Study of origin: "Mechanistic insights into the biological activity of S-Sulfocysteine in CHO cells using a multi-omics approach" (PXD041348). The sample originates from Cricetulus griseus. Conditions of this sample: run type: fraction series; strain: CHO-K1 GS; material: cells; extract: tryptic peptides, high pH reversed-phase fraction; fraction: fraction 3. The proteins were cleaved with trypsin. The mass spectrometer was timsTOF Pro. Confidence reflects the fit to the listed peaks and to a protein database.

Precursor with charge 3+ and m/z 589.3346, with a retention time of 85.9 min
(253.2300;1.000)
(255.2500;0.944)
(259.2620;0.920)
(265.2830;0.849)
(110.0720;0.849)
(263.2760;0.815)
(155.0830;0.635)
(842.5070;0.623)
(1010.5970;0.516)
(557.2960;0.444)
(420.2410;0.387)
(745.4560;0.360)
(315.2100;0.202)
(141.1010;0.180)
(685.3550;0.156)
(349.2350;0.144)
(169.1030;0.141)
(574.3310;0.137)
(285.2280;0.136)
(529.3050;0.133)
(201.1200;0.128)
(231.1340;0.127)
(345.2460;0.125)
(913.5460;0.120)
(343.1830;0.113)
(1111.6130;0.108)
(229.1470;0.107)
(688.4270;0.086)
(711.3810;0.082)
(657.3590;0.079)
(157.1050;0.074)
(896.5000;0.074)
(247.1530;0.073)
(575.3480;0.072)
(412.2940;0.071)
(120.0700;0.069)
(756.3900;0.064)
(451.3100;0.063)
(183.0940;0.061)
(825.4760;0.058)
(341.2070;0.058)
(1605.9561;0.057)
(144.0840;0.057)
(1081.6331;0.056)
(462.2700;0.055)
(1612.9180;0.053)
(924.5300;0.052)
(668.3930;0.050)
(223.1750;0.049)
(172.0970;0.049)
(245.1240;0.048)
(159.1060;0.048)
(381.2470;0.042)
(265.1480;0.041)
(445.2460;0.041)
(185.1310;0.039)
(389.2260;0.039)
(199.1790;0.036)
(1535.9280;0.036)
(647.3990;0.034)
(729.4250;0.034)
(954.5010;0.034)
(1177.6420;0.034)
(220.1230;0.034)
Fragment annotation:
110.0720,immonium H
842.5070,y(8)
1010.5970,y(10)
557.2960,b(2)
420.2410,b(1)
745.4560,y(7)
685.3550,b(3)
529.3050,a(2)
913.5460,y(9)
343.1830,b(3) 2+
688.4270,y(6)
657.3590,a(3)
575.3480,y(5)
756.3900,b(4)
825.4760,y(8)-NH3
1081.6331,y(11)
462.2700,y(4)
245.1240,y(2)-NH3
381.2470,int PGLL
445.2460,y(4)-NH3
Candidate sequences:
#1 (tmtpro)-DHQAPAPGLLSLSR, 99%
Formula: C71[13C]7H129N21[15N]2O23 | Precursor error: +0.7 ppm | Cleavages seen: 10 of 13 | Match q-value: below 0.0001 | Observed mass: 1764.982 Da | Order taken from the database: S11-R14